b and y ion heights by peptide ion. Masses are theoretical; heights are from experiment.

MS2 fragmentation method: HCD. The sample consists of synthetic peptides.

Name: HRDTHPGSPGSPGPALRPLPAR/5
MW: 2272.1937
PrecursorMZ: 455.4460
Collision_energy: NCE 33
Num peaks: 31
172.108 2 y_3 2+
175.119 13 y_1
294.167 2 b_2
296.807 1 b_8 3+
324.154 9 b_5 2+
330.878 21 y_9 3+
343.209 4 y_3
355.227 2 y_6 2+
372.680 2 b_6 2+
377.176 1 b_11 3+
382.237 26 y_11 3+
401.191 8 b_7 2+
409.194 7 b_3
411.769 7 y_7 2+
444.707 32 b_8 2+
447.288 24 y_8 2+
493.234 2 b_9 2+
495.814 84 y_9 2+
510.242 2 b_4
521.744 31 b_10 2+
524.325 100 y_10 2+
553.346 15 y_5
565.260 15 b_11 2+
572.851 60 y_11 2+
616.367 2 y_12 2+
642.297 2 b_13 2+
644.878 1 y_13 2+
647.301 36 b_5
693.404 1 y_14 2+
801.375 2 b_7
888.407 2 b_8

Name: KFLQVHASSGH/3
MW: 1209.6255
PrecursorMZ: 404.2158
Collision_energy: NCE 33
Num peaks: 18
156.077 100 y_1
213.098 16 y_2
276.171 2 b_2
298.133 23 y_6 2+
300.130 12 y_3
347.667 8 y_7 2+
377.224 3 b_6 2+
387.162 30 y_4
411.696 6 y_8 2+
458.199 41 y_5
468.238 16 y_9 2+
517.313 1 b_4
528.285 1 b_10 2+
541.773 10 y_10 2+
595.258 30 y_6
616.382 4 b_5
694.327 14 y_7
822.385 5 y_8

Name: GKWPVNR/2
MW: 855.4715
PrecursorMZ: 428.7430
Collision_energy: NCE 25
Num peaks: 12
175.119 2 y_1
186.124 36 b_2
243.145 1 y_4 2+
289.162 1 y_2
336.185 12 y_5 2+
372.203 30 b_3
388.230 2 y_3
400.232 2 y_6 2+
469.256 1 b_4
485.283 100 y_4
568.324 1 b_5
671.362 69 y_5

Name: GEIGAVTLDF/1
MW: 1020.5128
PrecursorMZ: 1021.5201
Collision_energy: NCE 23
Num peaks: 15
166.086 1 y_1
281.113 5 y_2
300.155 3 b_3
357.177 3 b_4
394.197 3 y_3
428.214 26 b_5
495.245 13 y_4
527.282 100 b_6
594.313 18 y_5
628.330 67 b_7
665.350 4 y_6
722.372 13 y_7
741.414 87 b_8
835.456 16 y_8
856.441 60 b_9

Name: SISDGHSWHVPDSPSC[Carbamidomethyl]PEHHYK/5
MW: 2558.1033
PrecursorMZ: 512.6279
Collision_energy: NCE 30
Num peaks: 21
147.113 17 y_1
201.123 36 b_2
310.176 23 y_2
405.698 21 y_6 2+
440.199 15 b_12 3+
447.235 24 y_3
485.210 56 y_12 3+
485.714 12 y_7 2+
504.220 10 b_9 2+
577.756 32 y_9 2+
584.294 23 y_4
621.272 62 y_10 2+
678.786 19 y_11 2+
713.337 4 y_5
727.312 100 y_12 2+
776.846 4 y_13 2+
810.389 57 y_6
970.420 10 y_7
1057.452 13 y_8
1154.505 16 y_9
1241.537 3 y_10

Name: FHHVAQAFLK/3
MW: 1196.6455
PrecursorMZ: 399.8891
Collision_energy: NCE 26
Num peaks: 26
147.113 35 y_1
211.600 7 b_3 2+
239.655 2 y_4 2+
260.197 24 y_2
261.135 19 b_4 2+
285.135 22 b_2
296.653 44 b_5 2+
303.684 4 y_5 2+
339.203 2 y_6 2+
360.682 35 b_6 2+
396.201 41 b_7 2+
407.265 24 y_3
422.194 100 b_3
457.266 23 y_8 2+
469.735 20 b_8 2+
478.302 56 y_4
521.262 29 b_4
525.796 65 y_9 2+
592.299 27 b_5
606.361 49 y_5
677.398 35 y_6
720.358 8 b_6
776.466 12 y_7
791.395 27 b_7
913.525 2 y_8
938.463 12 b_8

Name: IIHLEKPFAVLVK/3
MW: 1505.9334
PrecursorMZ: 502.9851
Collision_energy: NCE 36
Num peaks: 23
147.113 95 y_1
227.175 16 b_2
246.181 52 y_2
359.265 32 y_3
364.234 100 b_3
387.250 44 y_7 2+
451.297 12 y_8 2+
458.334 17 y_4
477.318 17 b_4
489.792 9 b_8 2+
525.311 18 b_9 2+
572.360 12 y_10 2+
574.845 11 b_10 2+
606.361 20 b_5
640.890 19 y_11 2+
676.439 39 y_6
734.456 5 b_6
773.492 75 y_7
901.587 12 y_8
1030.630 17 y_9
1049.614 3 b_9
1143.714 9 y_10
1148.683 3 b_10

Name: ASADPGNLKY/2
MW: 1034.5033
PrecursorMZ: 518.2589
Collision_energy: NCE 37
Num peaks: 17
159.076 64 b_2
182.081 10 y_1
230.114 3 b_3
310.176 26 y_2
345.140 9 b_4
346.192 26 y_6 2+
403.706 1 y_7 2+
423.260 8 y_3
499.215 1 b_6
537.303 4 y_4
594.325 10 y_5
613.258 1 b_7
691.377 100 y_6
726.342 1 b_8
806.404 8 y_7
877.441 4 y_8
964.473 3 y_9

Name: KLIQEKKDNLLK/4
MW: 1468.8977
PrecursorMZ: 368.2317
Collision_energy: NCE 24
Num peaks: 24
147.113 22 y_1
187.144 34 y_3 2+
242.186 8 b_2
260.197 33 y_2
328.534 4 b_8 3+
355.270 9 b_3
365.727 6 y_6 2+
366.549 4 b_9 3+
372.552 4 y_9 3+
373.281 8 y_3
404.243 4 b_10 3+
410.247 35 y_10 3+
429.774 12 y_7 2+
441.938 8 b_11 3+
447.942 100 y_11 3+
487.324 6 y_4
492.298 6 b_8 2+
494.295 16 y_8 2+
549.319 33 b_9 2+
558.325 41 y_9 2+
602.351 5 y_5
605.861 11 b_10 2+
614.867 32 y_10 2+
730.446 4 y_6

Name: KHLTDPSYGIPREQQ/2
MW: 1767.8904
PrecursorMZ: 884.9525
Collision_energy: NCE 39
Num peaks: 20
147.076 4 y_1
266.161 25 b_2
275.135 1 y_2
379.245 11 b_3
404.178 1 y_3
480.293 2 b_4
500.248 1 b_9 2+
560.279 2 y_4
595.320 7 b_5
657.331 21 y_5
770.416 2 y_6
820.905 1 y_14 2+
827.437 9 y_7
990.500 5 y_8
1077.532 4 y_9
1112.573 1 b_10
1174.585 100 y_10
1289.612 3 y_11
1390.660 5 y_12
1503.744 2 y_13

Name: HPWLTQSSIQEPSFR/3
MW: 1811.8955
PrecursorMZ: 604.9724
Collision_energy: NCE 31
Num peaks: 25
175.119 12 y_1
235.119 16 b_2
253.640 21 y_4 2+
318.169 3 b_5 2+
322.187 5 y_2
382.190 4 y_6 2+
382.198 4 b_6 2+
409.219 9 y_3
421.198 3 b_3
425.714 3 b_7 2+
438.732 1 y_7 2+
506.272 100 y_4
534.282 14 b_4
635.315 52 y_5
763.373 98 y_6
763.389 98 b_6
850.421 5 b_7
876.457 17 y_7
937.453 21 b_8
963.489 8 y_8
1050.521 15 y_9
1050.537 15 b_9
1178.580 2 y_10
1178.595 2 b_10
1307.638 1 b_11